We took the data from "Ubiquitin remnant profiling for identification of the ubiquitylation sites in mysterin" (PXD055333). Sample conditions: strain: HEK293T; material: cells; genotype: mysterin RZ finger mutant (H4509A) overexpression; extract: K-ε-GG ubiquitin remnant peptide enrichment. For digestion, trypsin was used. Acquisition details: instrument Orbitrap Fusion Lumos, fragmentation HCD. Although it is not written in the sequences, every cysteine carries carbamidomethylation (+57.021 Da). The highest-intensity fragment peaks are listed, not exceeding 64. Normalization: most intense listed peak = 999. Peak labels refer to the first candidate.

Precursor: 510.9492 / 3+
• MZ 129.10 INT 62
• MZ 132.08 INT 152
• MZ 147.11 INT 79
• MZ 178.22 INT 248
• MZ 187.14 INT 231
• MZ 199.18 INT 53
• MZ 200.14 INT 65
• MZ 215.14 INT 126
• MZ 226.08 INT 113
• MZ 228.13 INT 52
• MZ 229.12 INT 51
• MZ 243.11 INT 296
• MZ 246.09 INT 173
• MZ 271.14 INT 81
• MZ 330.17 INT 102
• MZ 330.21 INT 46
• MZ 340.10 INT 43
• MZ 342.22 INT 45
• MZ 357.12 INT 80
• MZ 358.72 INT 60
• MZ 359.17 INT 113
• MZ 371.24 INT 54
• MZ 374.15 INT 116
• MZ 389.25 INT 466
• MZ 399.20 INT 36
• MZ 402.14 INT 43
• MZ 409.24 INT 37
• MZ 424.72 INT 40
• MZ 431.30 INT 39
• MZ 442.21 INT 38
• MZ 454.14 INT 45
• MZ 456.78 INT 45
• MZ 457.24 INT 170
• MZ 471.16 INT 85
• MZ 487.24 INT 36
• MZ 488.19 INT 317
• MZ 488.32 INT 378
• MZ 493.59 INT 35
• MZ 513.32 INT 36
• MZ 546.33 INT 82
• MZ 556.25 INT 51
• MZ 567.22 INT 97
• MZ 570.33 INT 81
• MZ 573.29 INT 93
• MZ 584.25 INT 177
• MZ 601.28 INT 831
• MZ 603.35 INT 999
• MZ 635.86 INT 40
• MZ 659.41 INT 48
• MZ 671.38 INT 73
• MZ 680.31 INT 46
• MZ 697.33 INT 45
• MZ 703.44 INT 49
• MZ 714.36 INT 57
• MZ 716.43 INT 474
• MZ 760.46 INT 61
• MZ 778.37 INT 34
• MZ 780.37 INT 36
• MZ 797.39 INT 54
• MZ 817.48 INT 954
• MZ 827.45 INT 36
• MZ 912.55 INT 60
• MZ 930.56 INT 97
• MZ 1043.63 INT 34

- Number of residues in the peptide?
  Number of residues: 12.

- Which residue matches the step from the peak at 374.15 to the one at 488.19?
  The spacing comes out at 114.04. That corresponds to asparagine (N), residue mass 114.04.

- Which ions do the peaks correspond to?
  129.10 y1-H2O | 147.11 y1 | 187.14 LT-CO internal | 200.14 NL-CO internal | 215.14 LT internal | 226.08 b2-NH3 | 228.13 NL internal | 229.12 LD internal | 243.11 b2 | 246.09 MN internal | 330.17 TLD internal | 342.22 VK(gg) internal | 357.12 b3-NH3 | 358.72 y5++ | 359.17 MNL internal | 371.24 y2-H2O | 374.15 b3 | 389.25 y2 | 409.24 y6++ | 456.78 y7-H2O++ | 457.24 DVK(gg) internal | 471.16 b4-NH3 | 488.19 b4 | 488.32 y3 | 513.32 y8-H2O++ | 570.33 LDVK(gg) internal | 573.29 a5 | 584.25 b5-NH3 | 601.28 b5 | 603.35 y4 | 635.86 y10-H2O++ | 697.33 b6-NH3 | 714.36 b6 | 716.43 y5 | 797.39 b7-H2O | 817.48 y6 | 912.55 y7-H2O | 930.56 y7

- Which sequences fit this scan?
  NQMNLLTLDVK(gg)K, high

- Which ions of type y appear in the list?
  y1, y2, y3, y4, y5, y6 and y7.